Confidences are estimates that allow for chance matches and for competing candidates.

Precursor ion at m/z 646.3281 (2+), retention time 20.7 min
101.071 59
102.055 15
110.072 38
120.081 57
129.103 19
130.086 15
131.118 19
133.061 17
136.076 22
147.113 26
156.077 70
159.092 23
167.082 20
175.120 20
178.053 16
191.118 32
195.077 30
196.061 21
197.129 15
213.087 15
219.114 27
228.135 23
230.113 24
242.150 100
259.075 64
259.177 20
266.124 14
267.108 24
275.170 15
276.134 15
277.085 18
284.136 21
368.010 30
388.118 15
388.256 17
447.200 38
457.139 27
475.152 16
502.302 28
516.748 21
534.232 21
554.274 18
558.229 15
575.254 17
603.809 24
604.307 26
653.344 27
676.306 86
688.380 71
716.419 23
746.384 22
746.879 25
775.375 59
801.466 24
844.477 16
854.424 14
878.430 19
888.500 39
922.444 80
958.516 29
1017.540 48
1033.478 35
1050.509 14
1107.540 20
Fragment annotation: y1 156.08 | y2 284.14 | y3 447.20 | y4 575.25 | y5 676.31 | y6 775.38 | y7 922.44 | y8 1050.51 | b3 242.15 | y2-H2O 266.12 | y2-NH3 267.11 | y4-NH3 558.23 | y8-NH3 1033.48 | y8-H2O++ 516.75 | a2 101.07 | int. TQ 230.11 | int. QF 276.13 | immonium H 110.07 | immonium F 120.08 | immonium Y 136.08
Shortlist:
1. GAIQFVTQYQH - 0.99
Theoretical neutral mass: 1290.6357 Da
Precursor error: +4.6 ppm
Matched intensity: 43%
Neutral mass: 1290.642 Da
Order not shown by the fragments: G1-I3

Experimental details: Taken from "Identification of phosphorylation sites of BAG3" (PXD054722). The analysed material came from Homo sapiens. Sample conditions: strain: HEK293; material: cells; genotype: BAG3-FLAG + CaMKIIβ(D-S)-Myc overexpression; extract: anti-FLAG immunoprecipitate, BAG3 gel band, trypsin digest. For digestion, trypsin was used. Peptides were fragmented with HCD and the spectra were recorded on Q Exactive.